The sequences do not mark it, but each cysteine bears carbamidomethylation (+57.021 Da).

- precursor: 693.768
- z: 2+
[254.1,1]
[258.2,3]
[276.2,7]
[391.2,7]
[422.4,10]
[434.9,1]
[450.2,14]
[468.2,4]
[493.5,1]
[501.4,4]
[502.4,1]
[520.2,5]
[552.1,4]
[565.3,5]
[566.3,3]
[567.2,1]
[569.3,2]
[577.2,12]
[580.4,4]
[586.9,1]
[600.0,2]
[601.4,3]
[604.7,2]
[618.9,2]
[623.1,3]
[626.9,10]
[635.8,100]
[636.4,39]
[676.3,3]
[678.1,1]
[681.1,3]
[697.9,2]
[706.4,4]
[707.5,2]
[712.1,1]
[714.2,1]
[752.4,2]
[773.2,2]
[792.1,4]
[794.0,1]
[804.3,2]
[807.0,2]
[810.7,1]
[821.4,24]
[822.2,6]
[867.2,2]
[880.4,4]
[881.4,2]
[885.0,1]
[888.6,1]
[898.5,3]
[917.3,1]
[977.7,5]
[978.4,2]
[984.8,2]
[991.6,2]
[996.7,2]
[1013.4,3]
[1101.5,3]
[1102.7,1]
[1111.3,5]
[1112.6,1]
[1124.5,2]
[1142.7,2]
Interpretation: EGVS[+79.9663]LDEGEDEK
Assignment confidence: high
Molecular formula: C52H84N13O29P
Theoretical neutral mass: 1385.5236 Da
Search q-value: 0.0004
Observed mass: 1385.521 Da
Residues whose order the peaks leave open: E1-V3, S4-L5, E11-K12
Assignments: 276.2 y2 +EK, 391.2 y3 +D, 520.2 y4 +E, 577.2 y5 +G, 706.4 y6 +E, 821.4 y7 +D, 1101.5 y9 +S[+79.9663]L, 566.3 b5, 1111.3 b10, 804.3 y7-NH3, 580.4 y11-H3PO4++, 898.5 b9-H3PO4, 1013.4 b10-H3PO4, 567.2 b5 M+1, 822.2 y7 M+1, 1102.7 y9 M+1

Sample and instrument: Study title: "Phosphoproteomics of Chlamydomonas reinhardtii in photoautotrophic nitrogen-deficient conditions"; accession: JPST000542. Sample conditions: organism: Chlamydomonas reinhardtii; material: cells; genotype: wild type; medium: photoautotrophic, nitrogen-deficient, air with 5% CO2. The sample was digested using trypsin. The spectra were recorded on LTQ Orbitrap. MS2 resolution: low (0.5 m/z tolerance).